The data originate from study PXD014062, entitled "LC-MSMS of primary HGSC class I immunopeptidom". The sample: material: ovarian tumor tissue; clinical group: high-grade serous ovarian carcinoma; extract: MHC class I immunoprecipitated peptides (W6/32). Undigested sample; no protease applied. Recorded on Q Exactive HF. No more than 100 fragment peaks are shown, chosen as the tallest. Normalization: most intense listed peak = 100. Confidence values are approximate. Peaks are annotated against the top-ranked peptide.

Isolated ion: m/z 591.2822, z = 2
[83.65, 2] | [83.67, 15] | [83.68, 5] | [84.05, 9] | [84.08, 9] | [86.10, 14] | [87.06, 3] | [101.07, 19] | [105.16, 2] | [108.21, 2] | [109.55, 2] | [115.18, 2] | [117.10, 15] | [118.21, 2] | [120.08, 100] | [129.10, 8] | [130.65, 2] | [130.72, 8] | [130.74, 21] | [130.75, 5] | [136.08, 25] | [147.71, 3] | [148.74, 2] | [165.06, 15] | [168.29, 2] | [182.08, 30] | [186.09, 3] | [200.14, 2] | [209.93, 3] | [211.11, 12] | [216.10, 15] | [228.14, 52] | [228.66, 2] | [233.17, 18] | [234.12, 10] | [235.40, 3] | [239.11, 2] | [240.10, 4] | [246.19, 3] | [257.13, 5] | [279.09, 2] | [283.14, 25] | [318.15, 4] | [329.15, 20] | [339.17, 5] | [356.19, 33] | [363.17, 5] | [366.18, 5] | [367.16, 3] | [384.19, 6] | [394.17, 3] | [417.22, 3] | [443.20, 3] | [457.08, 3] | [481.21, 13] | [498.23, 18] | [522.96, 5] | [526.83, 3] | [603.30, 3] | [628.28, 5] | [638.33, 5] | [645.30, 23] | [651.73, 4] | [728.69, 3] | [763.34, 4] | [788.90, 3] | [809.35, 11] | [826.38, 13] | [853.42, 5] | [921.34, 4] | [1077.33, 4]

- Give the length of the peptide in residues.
  Peptide length = 10 residues.

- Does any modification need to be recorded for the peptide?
  No modification to report.

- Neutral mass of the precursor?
  1180.550 Da, where the mass equals 2 times (m/z − 1.00728).

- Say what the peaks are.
  - 84.05: immonium Q-NH3
- 87.06: immonium N
- 101.07: immonium Q
- 120.08: immonium F
- 136.08: immonium Y
- 182.08: y1
- 186.09: internal-GQ
- 200.14: a2
- 211.11: b2-NH3
- 216.10: internal-TN
- 228.14: b2
- 257.13: internal-QQ
- 283.14: internal-QPG
- 329.15: y2
- 339.17: b3-NH3
- 356.19: b3
- 363.17: internal-TNF
- 384.19: internal-PGQT
- 443.20: y3
- 498.23: internal-PGQTN
- 638.33: b6
- 645.30: internal-PGQTNF
- 809.35: y7-NH3
- 826.38: y7
- 853.42: b8

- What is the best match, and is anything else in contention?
  VQQPGQTNFY
Est. probability: 99%

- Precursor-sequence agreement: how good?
  theoretical_mz=591.2829; error=-1.2 ppm.

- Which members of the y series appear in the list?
  y1, y2, y3 and y7.

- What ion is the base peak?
  Identity of m/z 120.08: immonium F - the immonium ion of phenylalanine.